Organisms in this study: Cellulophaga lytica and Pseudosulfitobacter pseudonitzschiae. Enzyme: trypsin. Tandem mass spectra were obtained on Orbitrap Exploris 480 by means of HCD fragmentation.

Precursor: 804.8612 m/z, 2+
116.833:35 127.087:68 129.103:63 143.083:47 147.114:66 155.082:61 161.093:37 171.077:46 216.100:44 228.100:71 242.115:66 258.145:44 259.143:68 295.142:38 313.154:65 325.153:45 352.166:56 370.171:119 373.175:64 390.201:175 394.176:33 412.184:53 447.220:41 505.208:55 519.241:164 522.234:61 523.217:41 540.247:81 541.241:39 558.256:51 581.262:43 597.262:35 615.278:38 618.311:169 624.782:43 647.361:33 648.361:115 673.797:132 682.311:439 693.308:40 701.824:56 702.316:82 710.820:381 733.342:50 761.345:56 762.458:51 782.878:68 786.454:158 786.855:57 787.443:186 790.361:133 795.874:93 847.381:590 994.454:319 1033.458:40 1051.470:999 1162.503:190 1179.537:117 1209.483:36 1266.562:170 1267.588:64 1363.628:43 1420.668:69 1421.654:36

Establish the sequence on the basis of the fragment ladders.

The precursor at m/z 804.8612, charge 2+, has a neutral mass of 1607.708 Da.

y-ion ladder, read starting at the C-terminus, from H2O plus a proton (19.018):
y1 147.114: +128.096 = K
y3 390.201: +243.087 = a gap that may be D + Q, or E + N, or G + W (this step gives no order)
y4 519.241: +129.040 = E
y5 618.311: +99.070 = V
y6 733.342: +115.031 = D
y7 790.361: +57.019 = G
y8 847.381: +57.020 = G
y9 994.454: +147.073 = F
y10 1051.470: +57.016 = G
y11 1179.537: +128.067 = Q
y12 1266.562: +87.025 = S
y13 1363.628: +97.066 = P
Step from the last y ion to MH+: 245.09 = a gap that may be M + N (this step gives no order)

b ladder from the N-terminus, baseline proton = 1.007:
b? 558.256: +557.249 = unidentified residues
b? 615.278: +57.022 = G

These singly charged ions give only part of the sequence: <245.09>PSQGFGGDVE<243.087>K.

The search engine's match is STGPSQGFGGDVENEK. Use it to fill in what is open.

245.09 = STG (calculated 245.101)
243.087 = NE (calculated 243.086)
The peptide's calculated mass is 1607.706 Da.

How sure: 0.99
Fragment matches: 1051.470 [y(10)], 847.381 [y(8)], 682.311 [y(13)++], 710.820 [y(14)++], 994.454 [y(9)], 1162.503 [y(11)-NH3], 390.201 [y(3)], 1266.562 [y(12)], 618.311 [y(5)], 519.241 [y(4)], 790.361 [y(7)], 673.797 [y(13)-NH3++], 370.171 [int. GPSQ], 1179.537 [y(11)], 702.316 [y(14)-NH3++], 540.247 [b(6)-H2O], 228.100 [b(3)-H2O], 127.087 [int. GP-CO], 242.115 [int. GPS], 147.114 [y(1)], 313.154 [int. PSQ], 373.175 [y(3)-NH3], 129.103 [y(1)-H2O], 155.082 [int. GP], 701.824 [y(14)-H2O++], 761.345 [y(15)++], 412.184 [b(5)-H2O], 558.256 [b(6)], 733.342 [y(6)], 171.077 [b(2)-H2O], 325.153 [b(4)-H2O], 258.145 [y(2)-H2O], 216.100 [int. SQ], 1363.628 [y(13)], 581.262 [y(11)-H2O++], 624.782 [y(12)-H2O++], 1033.458 [y(10)-H2O], 615.278 [b(7)], 295.142 [int. PSQ-H2O], 161.093 [a(2)], 597.262 [b(7)-H2O]